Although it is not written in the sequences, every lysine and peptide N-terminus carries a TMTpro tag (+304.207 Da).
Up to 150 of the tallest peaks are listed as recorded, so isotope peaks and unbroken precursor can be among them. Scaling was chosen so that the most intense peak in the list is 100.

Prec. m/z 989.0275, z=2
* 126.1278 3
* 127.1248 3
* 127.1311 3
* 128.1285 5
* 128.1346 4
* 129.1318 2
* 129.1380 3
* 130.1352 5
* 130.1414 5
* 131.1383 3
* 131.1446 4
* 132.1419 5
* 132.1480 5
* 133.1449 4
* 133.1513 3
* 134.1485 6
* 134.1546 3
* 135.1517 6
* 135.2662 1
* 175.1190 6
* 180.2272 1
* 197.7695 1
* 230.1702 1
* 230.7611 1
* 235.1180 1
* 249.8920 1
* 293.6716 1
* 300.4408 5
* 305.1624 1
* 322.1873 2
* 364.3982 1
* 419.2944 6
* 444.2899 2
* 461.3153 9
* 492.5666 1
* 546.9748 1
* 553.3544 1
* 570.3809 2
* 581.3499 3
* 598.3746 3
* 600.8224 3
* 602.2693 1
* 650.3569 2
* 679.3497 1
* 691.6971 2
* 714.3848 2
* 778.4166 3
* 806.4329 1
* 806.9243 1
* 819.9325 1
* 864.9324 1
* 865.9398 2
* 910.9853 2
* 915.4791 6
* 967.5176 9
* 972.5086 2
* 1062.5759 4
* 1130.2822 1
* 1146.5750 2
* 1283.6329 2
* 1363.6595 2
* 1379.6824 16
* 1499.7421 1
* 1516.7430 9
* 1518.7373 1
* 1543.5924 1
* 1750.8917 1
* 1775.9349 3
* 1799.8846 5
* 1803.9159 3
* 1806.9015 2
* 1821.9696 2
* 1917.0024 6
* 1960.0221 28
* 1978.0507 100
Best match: RHPHTEHVQQTFR
Probability correct: 99%
Modifications: only the fixed ones
Formula: C80[13C]7H134N28[15N]2O23
Share of listed intensity explained: 39%
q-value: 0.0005
Source protein: Heat shock protein beta-7 (HSPB7, Q9UBY9)
Protein's organism: Homo sapiens
Measured neutral mass: 1976.040 Da
Order not shown by the fragments: P3-E6, Q9-T11
Peak labels: 1379.6824 y11, 461.3153 b1, 1516.7430 y12, 915.4791 y7, 175.1190 y1, 134.1485 reporter, 135.1517 reporter, 132.1419 reporter, 128.1285 reporter, 130.1352 reporter, 130.1414 reporter, 132.1480 reporter, 133.1449 reporter, 131.1446 reporter, 1062.5759 b6, 128.1346 reporter, 778.4166 y6, 134.1546 reporter, 129.1380 reporter, 127.1248 reporter, 126.1278 reporter, 598.3746 b2, 133.1513 reporter, 127.1311 reporter, 131.1383 reporter, 581.3499 b2-NH3, 570.3809 a2, 322.1873 y2, 129.1318 reporter, 602.2693 int. PHTEH, 679.3497 y5, 305.1624 y2-NH3

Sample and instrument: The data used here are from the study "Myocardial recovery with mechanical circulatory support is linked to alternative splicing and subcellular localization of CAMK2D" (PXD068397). The origin of the sample is Homo sapiens. The protease here was trypsin. The spectra were recorded on Q Exactive HF-X. Processing: isotope clusters collapsed and converted to charge 1; other peaks left as measured.